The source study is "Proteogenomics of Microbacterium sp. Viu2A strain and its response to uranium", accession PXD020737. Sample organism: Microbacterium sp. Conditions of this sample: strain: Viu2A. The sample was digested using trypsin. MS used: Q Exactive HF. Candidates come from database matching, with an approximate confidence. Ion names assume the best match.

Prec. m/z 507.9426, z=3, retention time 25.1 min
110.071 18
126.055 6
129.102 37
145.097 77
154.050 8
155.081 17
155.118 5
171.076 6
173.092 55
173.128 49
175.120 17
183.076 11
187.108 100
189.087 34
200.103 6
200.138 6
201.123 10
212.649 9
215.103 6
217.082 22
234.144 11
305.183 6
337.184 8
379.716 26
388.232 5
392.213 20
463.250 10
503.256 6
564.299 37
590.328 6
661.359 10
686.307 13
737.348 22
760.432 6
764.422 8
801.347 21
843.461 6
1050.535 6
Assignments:
y2 234.144
y3 305.183
y4 392.213
y5 463.250
y6 564.299
y8 764.422
b2 173.092
y1-18 129.102
b2-18 155.081
a2 145.097
What it could be: {"TATAKDGLTVTASASK": "very likely, 90%"}
Elemental formula: C63H112N18O25; Mass error: +0.9 ppm; Matched intensity: 38%; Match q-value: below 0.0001; Precursor neutral mass: 1520.806 Da; Order taken from the database: T1-A2, T3-L8, T9-V10, S15-K16